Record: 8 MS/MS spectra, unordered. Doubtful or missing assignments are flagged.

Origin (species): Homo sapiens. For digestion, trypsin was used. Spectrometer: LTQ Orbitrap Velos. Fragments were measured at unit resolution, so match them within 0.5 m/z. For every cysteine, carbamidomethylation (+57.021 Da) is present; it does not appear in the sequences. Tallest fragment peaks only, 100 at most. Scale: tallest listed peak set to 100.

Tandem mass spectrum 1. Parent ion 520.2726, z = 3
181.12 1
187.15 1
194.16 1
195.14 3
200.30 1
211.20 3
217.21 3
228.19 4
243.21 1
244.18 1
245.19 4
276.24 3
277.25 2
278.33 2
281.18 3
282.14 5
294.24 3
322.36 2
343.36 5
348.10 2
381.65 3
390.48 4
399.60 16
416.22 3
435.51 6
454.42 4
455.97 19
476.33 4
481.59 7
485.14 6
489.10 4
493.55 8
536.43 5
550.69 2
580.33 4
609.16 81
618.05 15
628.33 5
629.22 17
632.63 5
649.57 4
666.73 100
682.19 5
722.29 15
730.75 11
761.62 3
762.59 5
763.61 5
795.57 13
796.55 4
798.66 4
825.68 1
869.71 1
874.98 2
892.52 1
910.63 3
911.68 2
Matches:
1. VQDPSYAPPKGPFR 99%
Modified residues: none | Calculated mass: 1557.7940 Da | Explained intensity: 52% | Bond coverage: 7 of 13 | Protein match: Partitioning defective 3 homolog (PARD3, Q8TEW0) | Order not shown by the fragments: P4-Y6, P8-K10, G11-P12, F13-R14
Annotated peaks:
- y12++, 666.73
- y11++, 609.16
- y7++, 399.60
- y13++, 730.75
- y8++, 435.51
- b3, 343.36
- b2, 228.19
- y4, 476.33
- b2-NH3, 211.20
- y2, 322.36

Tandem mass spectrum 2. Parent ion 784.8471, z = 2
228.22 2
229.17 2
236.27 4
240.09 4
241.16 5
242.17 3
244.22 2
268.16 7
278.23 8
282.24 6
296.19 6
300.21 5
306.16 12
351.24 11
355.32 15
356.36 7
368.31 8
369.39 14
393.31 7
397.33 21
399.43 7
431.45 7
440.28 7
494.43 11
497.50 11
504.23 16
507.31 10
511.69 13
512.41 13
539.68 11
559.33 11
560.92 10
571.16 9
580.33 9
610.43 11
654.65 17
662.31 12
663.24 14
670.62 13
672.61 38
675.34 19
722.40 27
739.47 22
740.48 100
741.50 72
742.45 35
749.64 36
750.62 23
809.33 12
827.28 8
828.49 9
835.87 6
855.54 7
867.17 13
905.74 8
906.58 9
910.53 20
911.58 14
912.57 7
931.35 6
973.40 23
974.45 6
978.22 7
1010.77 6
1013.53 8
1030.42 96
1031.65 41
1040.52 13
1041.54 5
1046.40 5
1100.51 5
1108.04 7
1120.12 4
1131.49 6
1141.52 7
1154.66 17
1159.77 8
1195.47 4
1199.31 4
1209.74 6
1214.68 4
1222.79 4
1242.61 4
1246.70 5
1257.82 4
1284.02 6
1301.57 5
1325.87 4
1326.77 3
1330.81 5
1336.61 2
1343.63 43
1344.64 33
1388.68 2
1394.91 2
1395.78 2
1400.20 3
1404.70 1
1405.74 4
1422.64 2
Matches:
1. QPPSEGPSNYDSYK 99%
Modified residues: none | Calculated mass: 1567.6791 Da | Explained intensity: 31% | Bond coverage: 8 of 13 | Protein match: Partitioning defective 3 homolog (PARD3, Q8TEW0) | Order not shown by the fragments: Q1-P2, P7-N9, S12-K14
Annotated peaks:
- y9, 1030.42
- y12, 1343.63
- y12++, 672.61
- y12 13C, 1344.64
- y8, 973.40
- y3, 397.33
- y5, 675.34
- b11-H2O, 1154.66
- y4, 512.41
- b10-NH3, 1040.52
- b3-NH3, 306.16
- y10++, 580.33
- y10, 1159.77
- y9-NH3, 1013.53
- b4-NH3, 393.31
- y10-H2O, 1141.52
- y8 13C, 974.45
- b10-NH3 13C, 1041.54
- y11, 1246.70
- b13-NH3, 1405.74
- b12-NH3, 1242.61
- b13-H2O, 1404.70

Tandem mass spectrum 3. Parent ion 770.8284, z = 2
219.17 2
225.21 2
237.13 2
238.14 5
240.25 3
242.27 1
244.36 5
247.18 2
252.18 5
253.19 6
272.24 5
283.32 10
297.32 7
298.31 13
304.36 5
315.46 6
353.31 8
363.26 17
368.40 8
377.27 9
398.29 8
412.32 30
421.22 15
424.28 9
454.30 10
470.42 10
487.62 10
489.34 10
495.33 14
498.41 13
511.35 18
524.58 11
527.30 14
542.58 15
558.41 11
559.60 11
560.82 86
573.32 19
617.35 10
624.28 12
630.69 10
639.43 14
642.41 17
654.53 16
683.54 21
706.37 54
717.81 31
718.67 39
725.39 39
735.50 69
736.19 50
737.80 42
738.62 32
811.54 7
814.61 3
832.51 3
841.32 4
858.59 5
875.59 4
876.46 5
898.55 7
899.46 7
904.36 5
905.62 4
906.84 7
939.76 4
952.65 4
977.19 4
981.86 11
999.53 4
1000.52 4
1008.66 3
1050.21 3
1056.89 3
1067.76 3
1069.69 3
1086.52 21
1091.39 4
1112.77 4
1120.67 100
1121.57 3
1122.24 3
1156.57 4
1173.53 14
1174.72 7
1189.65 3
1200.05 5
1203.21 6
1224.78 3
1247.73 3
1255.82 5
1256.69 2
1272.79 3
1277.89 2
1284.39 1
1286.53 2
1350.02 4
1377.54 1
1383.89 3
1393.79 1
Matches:
1. YLWTVCCHCGGK 80%
2. something unlisted 20%
Annotated peaks:
- b8, 1120.67
- b8++, 560.82
- y6, 718.67
- y4, 421.22
- y5, 558.41
- y8++, 489.34
- y3-NH3, 244.36
- b8 13C, 1121.57

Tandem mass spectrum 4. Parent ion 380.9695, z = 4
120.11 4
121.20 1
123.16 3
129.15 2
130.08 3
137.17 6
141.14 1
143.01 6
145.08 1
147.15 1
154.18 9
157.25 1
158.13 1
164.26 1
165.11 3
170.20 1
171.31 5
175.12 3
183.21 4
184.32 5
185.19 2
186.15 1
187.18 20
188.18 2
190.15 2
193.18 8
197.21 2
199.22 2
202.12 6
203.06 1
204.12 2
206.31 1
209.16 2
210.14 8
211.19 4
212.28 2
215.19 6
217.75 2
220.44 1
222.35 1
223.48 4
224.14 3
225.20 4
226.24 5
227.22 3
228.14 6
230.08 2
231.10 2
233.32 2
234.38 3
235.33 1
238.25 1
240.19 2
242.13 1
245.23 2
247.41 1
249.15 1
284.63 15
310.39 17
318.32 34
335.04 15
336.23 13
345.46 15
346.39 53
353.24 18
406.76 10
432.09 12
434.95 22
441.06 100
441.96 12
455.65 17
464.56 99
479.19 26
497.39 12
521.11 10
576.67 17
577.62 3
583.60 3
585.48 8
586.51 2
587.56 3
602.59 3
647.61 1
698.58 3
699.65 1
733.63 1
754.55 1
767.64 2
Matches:
1. ILGRSITAGSKFDR 55%
2. something unlisted 45%
Annotated peaks:
- y8++, 441.06
- b10++, 479.19
- b8++, 406.76
- imm. F, 120.11
- y1, 175.12

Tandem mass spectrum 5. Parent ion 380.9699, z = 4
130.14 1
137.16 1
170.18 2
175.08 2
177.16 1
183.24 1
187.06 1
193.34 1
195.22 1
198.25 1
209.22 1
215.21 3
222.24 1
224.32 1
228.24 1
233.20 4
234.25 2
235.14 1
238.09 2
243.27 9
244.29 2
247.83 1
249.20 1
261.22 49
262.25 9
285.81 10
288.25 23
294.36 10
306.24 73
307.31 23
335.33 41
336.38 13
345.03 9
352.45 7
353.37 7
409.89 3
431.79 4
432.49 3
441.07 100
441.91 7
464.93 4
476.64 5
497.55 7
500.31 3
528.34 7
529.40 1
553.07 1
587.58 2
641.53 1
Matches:
1. HTIIISWGGVNVPK 90%
Modified residues: none | Calculated mass: 1519.8511 Da | Explained intensity: 1% | Bond coverage: 1 of 13 | Protein match: Filamin-C (FLNC, Q14315) | Order not shown by the fragments: H1-I4, I5-K14
Annotated peaks:
- b4++, 233.20

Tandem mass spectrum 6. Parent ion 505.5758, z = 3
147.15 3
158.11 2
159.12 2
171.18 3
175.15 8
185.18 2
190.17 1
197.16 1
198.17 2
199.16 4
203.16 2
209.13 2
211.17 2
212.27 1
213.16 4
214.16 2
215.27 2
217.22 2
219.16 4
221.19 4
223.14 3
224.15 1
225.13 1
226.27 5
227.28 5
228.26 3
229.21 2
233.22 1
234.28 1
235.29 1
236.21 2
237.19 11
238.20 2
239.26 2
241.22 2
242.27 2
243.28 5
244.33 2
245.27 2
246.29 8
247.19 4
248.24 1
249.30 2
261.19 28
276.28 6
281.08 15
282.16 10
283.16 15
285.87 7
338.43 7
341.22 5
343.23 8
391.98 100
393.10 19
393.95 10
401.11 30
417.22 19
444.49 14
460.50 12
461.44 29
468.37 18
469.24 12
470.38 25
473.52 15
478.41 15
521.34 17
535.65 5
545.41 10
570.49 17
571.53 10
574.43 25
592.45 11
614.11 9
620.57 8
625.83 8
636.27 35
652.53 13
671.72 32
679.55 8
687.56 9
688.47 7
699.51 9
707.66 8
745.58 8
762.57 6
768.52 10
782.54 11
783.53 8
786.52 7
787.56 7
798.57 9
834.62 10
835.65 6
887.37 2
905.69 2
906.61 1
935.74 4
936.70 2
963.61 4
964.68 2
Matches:
1. (ac)-M(ox)AAAAAQGGGGGEPRR 90%
Modified residues: acetylation on the N-terminus and oxidation on M1 | Calculated mass: 1513.7056 Da | Explained intensity: 13% | Bond coverage: 6 of 15 | Protein match: Mitogen-activated protein kinase 3 (MAPK3, P27361) | Order not shown by the fragments: M1-A2, Q7-G10, G11-R15
Annotated peaks:
- y6, 671.72
- b2, 261.19
- y11++, 521.34
- y13++, 592.45
- b6, 545.41
- y1, 175.15
- b2-H2O, 243.28

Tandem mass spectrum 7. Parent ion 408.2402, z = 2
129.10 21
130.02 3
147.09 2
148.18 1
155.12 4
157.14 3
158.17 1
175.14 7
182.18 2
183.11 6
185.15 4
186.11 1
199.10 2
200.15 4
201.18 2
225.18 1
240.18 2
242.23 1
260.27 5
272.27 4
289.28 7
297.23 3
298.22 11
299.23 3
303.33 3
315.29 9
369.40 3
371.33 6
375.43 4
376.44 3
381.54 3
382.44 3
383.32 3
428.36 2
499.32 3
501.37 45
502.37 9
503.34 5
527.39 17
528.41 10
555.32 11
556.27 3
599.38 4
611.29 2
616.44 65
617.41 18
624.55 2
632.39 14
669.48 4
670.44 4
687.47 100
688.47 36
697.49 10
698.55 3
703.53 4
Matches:
1. KADLVNR 98%
Modified residues: none | Calculated mass: 814.4661 Da | Explained intensity: 72% | Bond coverage: 6 of 6 | Protein match: Programmed cell death 6-interacting protein (PDCD6IP, Q8WUM4) | Order not shown by the fragments: none
Annotated peaks:
- y6, 687.47
- y5, 616.44
- y4, 501.37
- y6 13C, 688.47
- y5 13C, 617.41
- b5, 527.39
- b3-NH3, 298.22
- y4 13C, 502.37
- b3, 315.29
- y1, 175.14
- y2, 289.28
- b2-NH3, 183.11
- y3-NH3, 371.33
- y2-NH3, 272.27
- b2, 200.15
- y6-NH3, 670.44
- y6-H2O, 669.48
- y5-NH3, 599.38
- b3-H2O, 297.23
- y1-H2O, 157.14
- b2-H2O, 182.18
- b4, 428.36

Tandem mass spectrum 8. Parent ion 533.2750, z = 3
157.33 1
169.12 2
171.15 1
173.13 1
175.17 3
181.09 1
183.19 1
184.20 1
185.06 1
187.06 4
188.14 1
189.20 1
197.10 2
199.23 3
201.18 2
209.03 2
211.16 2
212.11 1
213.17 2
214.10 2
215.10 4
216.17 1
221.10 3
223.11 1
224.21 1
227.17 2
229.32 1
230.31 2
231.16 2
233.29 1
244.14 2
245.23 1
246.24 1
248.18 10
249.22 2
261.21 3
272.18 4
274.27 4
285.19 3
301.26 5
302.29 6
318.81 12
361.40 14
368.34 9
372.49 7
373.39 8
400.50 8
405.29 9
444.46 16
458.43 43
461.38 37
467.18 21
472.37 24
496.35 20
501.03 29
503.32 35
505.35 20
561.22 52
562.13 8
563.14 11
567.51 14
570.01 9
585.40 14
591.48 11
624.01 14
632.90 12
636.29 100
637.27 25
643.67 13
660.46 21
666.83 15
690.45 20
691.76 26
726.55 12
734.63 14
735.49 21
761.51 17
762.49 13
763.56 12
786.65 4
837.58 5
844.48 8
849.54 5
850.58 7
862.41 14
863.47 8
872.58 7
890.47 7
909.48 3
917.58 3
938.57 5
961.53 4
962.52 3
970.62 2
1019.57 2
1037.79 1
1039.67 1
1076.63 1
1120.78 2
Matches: no reliable match